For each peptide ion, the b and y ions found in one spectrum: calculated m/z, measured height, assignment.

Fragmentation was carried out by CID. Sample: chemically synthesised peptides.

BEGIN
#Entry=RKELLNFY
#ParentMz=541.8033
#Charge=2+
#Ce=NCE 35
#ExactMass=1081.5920
182.081 (60) [y1]
285.203 (40) [b2]
320.711 (20) [b5++]
329.150 (350) [y2]
377.732 (40) [b6++]
414.246 (80) [b3]
443.193 (999) [y3]
451.266 (370) [b7++]
527.330 (110) [b4]
556.277 (10) [y4]
640.414 (380) [b5]
669.361 (20) [y5]
754.457 (480) [b6]
901.525 (70) [b7]
END

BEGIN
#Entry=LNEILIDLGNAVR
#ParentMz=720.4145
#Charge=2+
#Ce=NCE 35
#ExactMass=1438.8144
228.134 (30) [b2]
274.187 (50) [y2]
345.224 (50) [y3]
357.177 (210) [b3]
372.704 (20) [y7++]
459.267 (230) [y4]
470.261 (370) [b4]
485.788 (10) [y9++]
516.289 (460) [y5]
542.330 (10) [y10++]
583.345 (490) [b5]
606.851 (20) [y11++]
629.373 (200) [y6]
663.872 (20) [y12++]
696.429 (230) [b6]
744.400 (619) [y7]
811.456 (120) [b7]
857.484 (899) [y8]
924.540 (210) [b8]
970.568 (999) [y9]
981.562 (140) [b9]
1083.652 (190) [y10]
1095.604 (40) [b10]
1166.642 (90) [b11]
1212.695 (50) [y11]
1265.710 (120) [b12]
END

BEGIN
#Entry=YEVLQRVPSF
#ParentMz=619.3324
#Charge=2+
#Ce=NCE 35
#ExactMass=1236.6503
253.118 (30) [y2]
293.113 (160) [b2]
350.171 (470) [y3]
392.182 (110) [b3]
444.751 (20) [b7++]
449.239 (60) [y4]
473.279 (40) [y8++]
493.277 (60) [b8++]
505.266 (50) [b4]
536.793 (130) [b9++]
605.341 (110) [y5]
633.324 (30) [b5]
733.399 (170) [y6]
789.425 (90) [b6]
846.483 (190) [y7]
888.494 (999) [b7]
945.552 (170) [y8]
END

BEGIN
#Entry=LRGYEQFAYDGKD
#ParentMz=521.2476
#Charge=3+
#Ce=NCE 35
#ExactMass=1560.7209
245.642 (20) [b4++]
262.140 (30) [y2]
270.192 (20) [b2]
299.129 (150) [y5++]
310.164 (50) [b5++]
319.161 (110) [y3]
327.214 (30) [b3]
334.648 (150) [y6++]
374.193 (270) [b6++]
408.182 (360) [y7++]
434.188 (400) [y4]
447.727 (639) [b7++]
472.211 (170) [y8++]
483.246 (999) [b8++]
490.277 (280) [b4]
536.733 (20) [y9++]
564.777 (180) [b9++]
597.251 (919) [y5]
618.264 (80) [y10++]
619.320 (180) [b5]
622.291 (100) [b10++]
646.775 (30) [y11++]
650.801 (140) [b11++]
668.289 (639) [y6]
714.849 (889) [b12++]
724.826 (50) [y12++]
747.378 (240) [b6]
815.357 (310) [y7]
894.447 (120) [b7]
943.416 (20) [y8]
965.484 (70) [b8]
END

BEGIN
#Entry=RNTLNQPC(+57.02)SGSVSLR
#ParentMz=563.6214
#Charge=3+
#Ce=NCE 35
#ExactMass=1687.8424
175.119 (20) [y1]
243.145 (100) [b4++]
271.151 (30) [b2]
288.203 (30) [y2]
300.167 (90) [b5++]
309.682 (30) [y6++]
353.198 (50) [y7++]
364.196 (260) [b6++]
372.199 (70) [b3]
375.235 (170) [y3]
412.722 (110) [b7++]
433.213 (10) [y8++]
474.303 (120) [y4]
481.740 (999) [y9++]
485.283 (290) [b4]
492.738 (210) [b8++]
536.254 (220) [b9++]
545.769 (420) [y10++]
599.326 (250) [b5]
602.791 (70) [y11++]
608.280 (90) [b11++]
618.357 (220) [y6]
657.815 (90) [b12++]
659.333 (40) [y12++]
701.331 (80) [b13++]
705.389 (280) [y7]
709.856 (40) [y13++]
727.385 (709) [b6]
757.873 (40) [b14++]
766.878 (20) [y14++]
865.420 (70) [y8]
962.472 (440) [y9]
984.468 (20) [b8]
END

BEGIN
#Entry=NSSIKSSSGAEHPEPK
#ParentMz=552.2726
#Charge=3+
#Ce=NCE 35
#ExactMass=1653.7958
202.082 (30) [b2]
244.166 (230) [y2]
304.164 (30) [y5++]
368.685 (10) [y6++]
402.198 (10) [b4]
432.714 (20) [y8++]
470.261 (130) [y4]
476.230 (30) [y9++]
519.746 (60) [y10++]
524.749 (40) [b11++]
530.293 (260) [b5]
563.262 (70) [y11++]
593.278 (150) [b12++]
607.320 (40) [y5]
627.310 (110) [y12++]
683.852 (90) [y13++]
706.326 (999) [b14++]
727.368 (240) [y14++]
736.362 (50) [y6]
754.852 (50) [b15++]
770.884 (60) [y15++]
848.411 (10) [b9]
1048.491 (40) [b11]
END

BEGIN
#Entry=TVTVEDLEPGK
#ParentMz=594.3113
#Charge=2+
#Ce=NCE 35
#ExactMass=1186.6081
201.123 (242) [b2]
204.134 (30) [y2]
272.160 (91) [y5++]
301.187 (545) [y3]
302.171 (151) [b3]
329.674 (30) [y6++]
394.195 (91) [y7++]
401.239 (151) [b4]
430.230 (242) [y4]
443.729 (61) [y8++]
494.253 (394) [y9++]
530.282 (333) [b5]
543.314 (91) [y5]
645.309 (91) [b6]
658.341 (272) [y6]
758.393 (182) [b7]
787.383 (394) [y7]
886.452 (182) [y8]
887.436 (363) [b8]
984.488 (61) [b9]
987.499 (999) [y9]
1041.510 (121) [b10]
END

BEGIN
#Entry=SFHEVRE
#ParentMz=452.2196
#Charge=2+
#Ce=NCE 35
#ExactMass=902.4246
235.108 (20) [b2]
266.640 (10) [y4++]
304.162 (30) [y2]
335.169 (999) [y5++]
372.167 (90) [b3]
378.693 (80) [b6++]
403.230 (100) [y3]
408.704 (50) [y6++]
501.209 (50) [b4]
532.273 (210) [y4]
600.278 (20) [b5]
669.331 (140) [y5]
END

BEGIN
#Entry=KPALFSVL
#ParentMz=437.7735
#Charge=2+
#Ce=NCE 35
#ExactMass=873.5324
132.102 (160) [y1]
226.155 (20) [b2]
231.170 (70) [y2]
297.192 (10) [b3]
318.202 (50) [y3]
322.692 (10) [b6++]
372.226 (130) [b7++]
410.276 (180) [b4]
465.271 (120) [y4]
557.345 (130) [b5]
578.355 (40) [y5]
644.377 (160) [b6]
743.445 (999) [b7]
END

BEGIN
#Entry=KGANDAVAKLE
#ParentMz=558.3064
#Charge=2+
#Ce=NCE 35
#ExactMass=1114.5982
243.619 (10) [b5++]
261.145 (210) [y2]
371.204 (40) [b4]
389.239 (130) [y3]
428.238 (50) [b9++]
430.230 (20) [y8++]
460.277 (140) [y4]
465.748 (30) [y9++]
484.780 (999) [b10++]
486.231 (140) [b5]
494.259 (40) [y10++]
630.382 (110) [y6]
656.336 (240) [b7]
727.373 (430) [b8]
745.409 (70) [y7]
855.468 (609) [b9]
859.452 (20) [y8]
930.489 (20) [y9]
987.511 (140) [y10]
END

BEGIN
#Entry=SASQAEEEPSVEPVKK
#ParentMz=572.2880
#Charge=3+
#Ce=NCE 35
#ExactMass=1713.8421
246.108 (20) [b3]
374.276 (20) [y3]
442.266 (220) [y8++]
445.204 (40) [b5]
471.329 (40) [y4]
506.787 (30) [y9++]
600.372 (20) [y5]
635.830 (200) [y11++]
699.440 (10) [y6]
735.378 (150) [y13++]
778.894 (999) [y14++]
786.472 (10) [y7]
814.412 (80) [y15++]
832.332 (20) [b8]
883.525 (40) [y8]
END

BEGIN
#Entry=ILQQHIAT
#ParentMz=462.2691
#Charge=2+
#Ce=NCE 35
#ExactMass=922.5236
191.103 (73) [y2]
227.175 (366) [b2]
285.156 (37) [y5++]
304.187 (37) [y3]
310.679 (158) [b5++]
349.185 (183) [y6++]
355.234 (134) [b3]
367.221 (146) [b6++]
402.740 (999) [b7++]
405.727 (97) [y7++]
441.246 (85) [y4]
483.293 (24) [b4]
569.304 (146) [y5]
620.352 (85) [b5]
697.363 (646) [y6]
733.436 (219) [b6]
804.473 (317) [b7]
810.447 (73) [y7]
END